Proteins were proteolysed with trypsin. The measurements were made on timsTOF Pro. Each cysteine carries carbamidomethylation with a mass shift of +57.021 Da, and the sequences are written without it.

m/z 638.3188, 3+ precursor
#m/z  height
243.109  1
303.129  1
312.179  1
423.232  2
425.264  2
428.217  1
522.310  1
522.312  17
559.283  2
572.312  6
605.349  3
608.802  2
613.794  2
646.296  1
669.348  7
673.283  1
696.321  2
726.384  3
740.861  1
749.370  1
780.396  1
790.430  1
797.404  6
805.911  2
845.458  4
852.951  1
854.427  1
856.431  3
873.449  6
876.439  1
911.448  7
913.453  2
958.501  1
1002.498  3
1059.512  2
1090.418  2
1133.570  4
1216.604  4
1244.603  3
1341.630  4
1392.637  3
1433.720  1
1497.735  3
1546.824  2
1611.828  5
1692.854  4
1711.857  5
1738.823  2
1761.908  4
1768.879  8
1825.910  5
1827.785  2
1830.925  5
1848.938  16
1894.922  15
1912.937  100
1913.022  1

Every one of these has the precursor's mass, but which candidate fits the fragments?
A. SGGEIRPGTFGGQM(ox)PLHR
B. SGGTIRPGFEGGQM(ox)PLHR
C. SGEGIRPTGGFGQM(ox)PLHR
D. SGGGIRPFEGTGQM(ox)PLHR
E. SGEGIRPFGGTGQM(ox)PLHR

Answer: B (SGGTIRPGFEGGQM(ox)PLHR).

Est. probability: 99%
Fragment ions:
  312.179 y(2)
  425.264 y(3)
  522.312 y(4)
  669.348 y(5)
  797.404 y(6)
  854.427 y(7)
  911.448 y(8)
  1341.630 y(12)
  1497.735 y(13)
  749.370 y(13)++
  805.911 y(14)++
  1711.857 y(15)
  856.431 y(15)++
  1768.879 y(16)
  1825.910 y(17)
  913.453 y(17)++
  303.129 b(4)
  572.312 b(6)
  726.384 b(8)
  873.449 b(9)
  1002.498 b(10)
  1059.512 b(11)
  1244.603 b(13)
  696.321 b(14)++
  1738.823 b(17)
  605.349 y(5)-CH4SO
  790.430 y(7)-CH4SO
  740.861 y(13)-NH3++
  1546.824 y(14)-CH4SO
  876.439 y(16)-NH3++
  1761.908 y(17)-CH4SO
  613.794 b(13)-H2O++
  845.458 a(9)
  1216.604 a(13)
  1912.937 p
  243.109 int(GGQ)